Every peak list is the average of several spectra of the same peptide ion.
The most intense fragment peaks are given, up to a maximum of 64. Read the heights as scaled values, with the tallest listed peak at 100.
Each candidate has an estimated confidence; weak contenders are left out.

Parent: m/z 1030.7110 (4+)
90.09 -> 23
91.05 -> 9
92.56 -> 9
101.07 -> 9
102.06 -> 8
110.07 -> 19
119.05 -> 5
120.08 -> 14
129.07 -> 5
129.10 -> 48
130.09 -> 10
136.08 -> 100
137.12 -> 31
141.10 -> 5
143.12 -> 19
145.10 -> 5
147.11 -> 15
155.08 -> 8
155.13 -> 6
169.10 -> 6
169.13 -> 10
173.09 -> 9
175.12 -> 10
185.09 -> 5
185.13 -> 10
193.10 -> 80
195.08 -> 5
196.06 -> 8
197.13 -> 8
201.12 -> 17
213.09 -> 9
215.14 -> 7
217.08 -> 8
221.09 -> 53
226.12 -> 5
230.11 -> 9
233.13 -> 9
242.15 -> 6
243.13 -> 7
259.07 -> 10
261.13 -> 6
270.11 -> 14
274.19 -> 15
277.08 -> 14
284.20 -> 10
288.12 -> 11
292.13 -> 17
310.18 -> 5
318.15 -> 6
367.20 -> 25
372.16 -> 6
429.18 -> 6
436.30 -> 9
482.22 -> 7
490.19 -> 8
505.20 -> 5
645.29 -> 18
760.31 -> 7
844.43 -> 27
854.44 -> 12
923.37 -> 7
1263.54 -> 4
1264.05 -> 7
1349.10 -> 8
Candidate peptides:
  GYATDIEM[Oxidation]IGIEDGIVEFHRNNETTSC[Carbamidomethyl]KYDYDGYK, probable, 90%
Share of listed intensity explained: 65%
From protein: Metal-binding protein ZinT (zinT, P76344)
Location: 100-134
Interpreted peaks: imm Y (136.08) | a2 (193.10) | b2 (221.09) | y1-H2O (129.10) | y3 (367.20) | imm H (110.07) | y5 (645.29) | b3 (292.13) | y1 (147.11) | int(ATD-H2O) (270.11) | int(EM[Oxidation]) (277.08) | imm F (120.08) | int(ATD) (288.12) | int(IGI) (284.20) | int(EM[Oxidation]-H2O) (259.07) | y1-NH3 (130.09) | int(M[Oxidation]I-CO) (233.13) | int(AT) (173.09) | int(AT-H2O) (155.08) | int(TD) (217.08) | b5-H2O (490.19) | imm E (102.06) | int(IE) (243.13) | y6 (760.31) | y20(2+) M+1 (1264.05) | y4 (482.22) | y7 (923.37) | int(IE-CO) (215.14) | int(M[Oxidation]I) (261.13) | int(M[Oxidation]IG) (318.15) | int(DIEM[Oxidation]) (505.20) | y2 (310.18) | int(AT-CO) (145.10) | y20(2+) (1263.54)

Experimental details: Organism: Escherichia coli. Tandem mass spectra were obtained by HCD.